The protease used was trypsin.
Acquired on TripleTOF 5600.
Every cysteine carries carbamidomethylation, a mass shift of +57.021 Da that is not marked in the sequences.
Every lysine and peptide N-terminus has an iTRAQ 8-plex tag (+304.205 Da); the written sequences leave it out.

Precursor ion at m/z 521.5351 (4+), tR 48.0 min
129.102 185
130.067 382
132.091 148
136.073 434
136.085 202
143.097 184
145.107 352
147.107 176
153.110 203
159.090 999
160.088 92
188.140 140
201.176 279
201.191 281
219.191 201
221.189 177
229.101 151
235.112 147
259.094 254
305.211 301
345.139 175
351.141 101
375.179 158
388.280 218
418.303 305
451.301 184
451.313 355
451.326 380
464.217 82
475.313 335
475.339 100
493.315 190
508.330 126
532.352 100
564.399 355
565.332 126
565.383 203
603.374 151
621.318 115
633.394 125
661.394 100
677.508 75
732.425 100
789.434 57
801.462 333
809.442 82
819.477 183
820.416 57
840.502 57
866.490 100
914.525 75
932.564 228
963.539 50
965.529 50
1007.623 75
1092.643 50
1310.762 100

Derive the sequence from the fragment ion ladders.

The precursor ion at m/z 521.5351 carries charge 4+, so its neutral mass is 2082.111 Da.

Take water plus a proton (19.018) as the start and read the y series from the C-terminus:
y1 451.313: +432.295 = K(+304.21)
y2 508.330: +57.017 = G
y(n) 965.529: +457.199 = a gap, left open
MH+ - last y ion: 1117.59 = a gap, left open

The b series goes from the N-terminus, and its starting value is a proton (1.007):
b1 418.303: +417.296 = L/I with the terminal +304.21
b2 475.313: +57.010 = G
b3 661.394: +186.081 = W
b4 732.425: +71.031 = A
b5 819.477: +87.052 = S
b6 932.564: +113.087 = L/I

The complement of y 965.529 lies 186.03 from b 932.564: W

From these steps alone: LGWASLW[457.199]GK. Each L may be isoleucine.

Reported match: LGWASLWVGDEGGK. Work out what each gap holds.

- VGDEG: calculated 457.181, observed 457.199
The whole peptide comes to 2082.136 Da, against 2082.111 measured.

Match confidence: secure, 99%
Labelled peaks:
159.09 → immonium W
305.21 → whole tag
418.30 → b1
451.31 → y1
475.31 → b2
508.33 → y2
565.38 → y3
633.39 → a3
661.39 → b3
732.43 → b4
801.46 → b5-H2O
809.44 → y5
819.48 → b5
866.49 → y6
914.53 → b6-H2O
932.56 → b6
965.53 → y7